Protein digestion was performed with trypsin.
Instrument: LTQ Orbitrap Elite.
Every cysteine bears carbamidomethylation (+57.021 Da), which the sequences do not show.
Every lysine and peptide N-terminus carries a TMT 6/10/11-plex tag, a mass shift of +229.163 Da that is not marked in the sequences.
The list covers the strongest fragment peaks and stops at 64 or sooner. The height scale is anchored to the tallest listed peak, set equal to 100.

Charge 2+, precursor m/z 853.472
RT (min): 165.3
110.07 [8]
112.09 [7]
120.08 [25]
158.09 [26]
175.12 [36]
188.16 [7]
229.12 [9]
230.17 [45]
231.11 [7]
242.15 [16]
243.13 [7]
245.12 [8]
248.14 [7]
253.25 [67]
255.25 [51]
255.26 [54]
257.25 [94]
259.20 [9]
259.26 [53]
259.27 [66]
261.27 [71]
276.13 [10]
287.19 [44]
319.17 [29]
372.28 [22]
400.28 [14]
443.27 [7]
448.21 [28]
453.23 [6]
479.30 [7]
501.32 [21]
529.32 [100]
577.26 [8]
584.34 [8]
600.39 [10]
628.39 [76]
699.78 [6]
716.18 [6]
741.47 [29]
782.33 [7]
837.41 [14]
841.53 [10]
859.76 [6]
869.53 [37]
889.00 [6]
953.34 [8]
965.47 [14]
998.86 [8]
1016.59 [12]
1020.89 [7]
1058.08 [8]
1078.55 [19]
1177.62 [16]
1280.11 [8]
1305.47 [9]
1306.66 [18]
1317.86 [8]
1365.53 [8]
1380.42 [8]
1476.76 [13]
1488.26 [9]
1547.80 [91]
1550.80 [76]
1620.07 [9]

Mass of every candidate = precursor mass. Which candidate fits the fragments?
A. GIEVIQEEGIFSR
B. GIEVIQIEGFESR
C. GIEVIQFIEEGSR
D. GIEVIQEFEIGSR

Choose C, GIEVIQFIEEGSR.

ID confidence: 99%
Annotation:
112.09,imm(R-NH3)
120.08,imm(F)
158.09,y1-NH3
175.12,y1
230.17,intact tag
245.12,y2-NH3
259.20,a1
287.19,b1
319.17,y3
372.28,a2
400.28,b2
448.21,y4
501.32,a3
529.32,b3
577.26,y5
600.39,a4
628.39,b4
741.47,b5
837.41,y7
841.53,a6
869.53,b6
965.47,y8
1016.59,b7
1078.55,y9
1177.62,y10
1306.66,y11